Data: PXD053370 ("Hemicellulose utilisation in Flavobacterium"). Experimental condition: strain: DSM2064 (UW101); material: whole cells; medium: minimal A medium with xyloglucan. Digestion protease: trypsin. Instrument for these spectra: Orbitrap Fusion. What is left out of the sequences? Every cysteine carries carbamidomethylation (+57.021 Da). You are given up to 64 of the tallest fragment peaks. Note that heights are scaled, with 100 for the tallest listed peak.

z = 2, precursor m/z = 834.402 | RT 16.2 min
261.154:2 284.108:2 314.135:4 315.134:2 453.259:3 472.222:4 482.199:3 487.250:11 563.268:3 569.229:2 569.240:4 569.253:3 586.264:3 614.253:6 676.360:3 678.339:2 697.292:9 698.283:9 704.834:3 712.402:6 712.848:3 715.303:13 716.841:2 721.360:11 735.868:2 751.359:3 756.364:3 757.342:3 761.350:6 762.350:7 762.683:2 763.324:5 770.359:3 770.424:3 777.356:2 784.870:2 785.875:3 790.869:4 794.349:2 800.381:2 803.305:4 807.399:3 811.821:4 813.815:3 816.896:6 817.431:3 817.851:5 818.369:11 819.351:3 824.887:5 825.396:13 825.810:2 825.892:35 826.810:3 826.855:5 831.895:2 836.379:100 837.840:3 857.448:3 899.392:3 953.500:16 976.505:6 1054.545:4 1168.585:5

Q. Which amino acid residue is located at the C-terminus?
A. It is lysine (K).

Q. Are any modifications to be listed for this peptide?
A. None to report.

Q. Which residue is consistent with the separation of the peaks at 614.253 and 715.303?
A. gap=101.050; residue=threonine (T); residue mass=101.048

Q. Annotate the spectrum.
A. {"261.154": "y2", "487.250": "y4", "712.402": "y6", "953.500": "y9", "1054.545": "y10", "1168.585": "y11", "721.360": "y13²⁺", "785.875": "y14²⁺", "314.135": "b3", "614.253": "b5", "715.303": "b6", "899.392": "b8", "761.350": "b14²⁺", "712.848": "y13-NH3²⁺", "777.356": "y14-NH3²⁺", "482.199": "b4-H2O", "697.292": "b6-H2O", "698.283": "b6-NH3", "794.349": "b7-H2O", "586.264": "a5", "825.396": "parent-H2O²⁺", "825.892": "parent-NH3²⁺"}

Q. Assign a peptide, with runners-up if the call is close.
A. PESWNTPSGPKPENK
Confidence: 0.99
Other candidates: none in contention